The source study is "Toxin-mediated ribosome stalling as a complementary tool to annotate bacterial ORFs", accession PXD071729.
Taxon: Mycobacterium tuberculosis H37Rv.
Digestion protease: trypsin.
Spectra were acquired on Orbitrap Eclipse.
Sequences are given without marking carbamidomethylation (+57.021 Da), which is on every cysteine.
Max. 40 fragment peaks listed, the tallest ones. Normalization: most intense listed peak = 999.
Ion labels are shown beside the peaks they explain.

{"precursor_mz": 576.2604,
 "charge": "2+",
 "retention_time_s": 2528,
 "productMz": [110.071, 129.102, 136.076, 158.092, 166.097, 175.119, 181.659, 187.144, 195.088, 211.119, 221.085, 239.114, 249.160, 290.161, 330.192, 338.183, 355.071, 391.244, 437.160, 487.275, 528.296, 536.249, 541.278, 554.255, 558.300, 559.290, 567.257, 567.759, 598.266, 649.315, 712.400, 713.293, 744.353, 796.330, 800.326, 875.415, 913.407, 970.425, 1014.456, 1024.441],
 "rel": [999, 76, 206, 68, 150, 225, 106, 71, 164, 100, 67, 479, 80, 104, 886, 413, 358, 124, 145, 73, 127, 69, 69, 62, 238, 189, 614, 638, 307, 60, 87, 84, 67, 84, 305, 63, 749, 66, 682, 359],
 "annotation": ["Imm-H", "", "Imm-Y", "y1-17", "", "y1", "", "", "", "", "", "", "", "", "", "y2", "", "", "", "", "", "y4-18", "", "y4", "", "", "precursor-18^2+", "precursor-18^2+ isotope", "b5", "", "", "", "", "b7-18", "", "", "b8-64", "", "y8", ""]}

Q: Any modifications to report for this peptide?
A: Yes, record oxidation on M4.

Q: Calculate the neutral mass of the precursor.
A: 1150.506 Da, the result of (m/z minus 1.00728) times 2.

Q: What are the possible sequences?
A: HAEM[Oxidation]ISEYR
How sure: 98%

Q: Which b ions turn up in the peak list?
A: b5.

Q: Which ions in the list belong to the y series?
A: y1, y2, y4 and y8.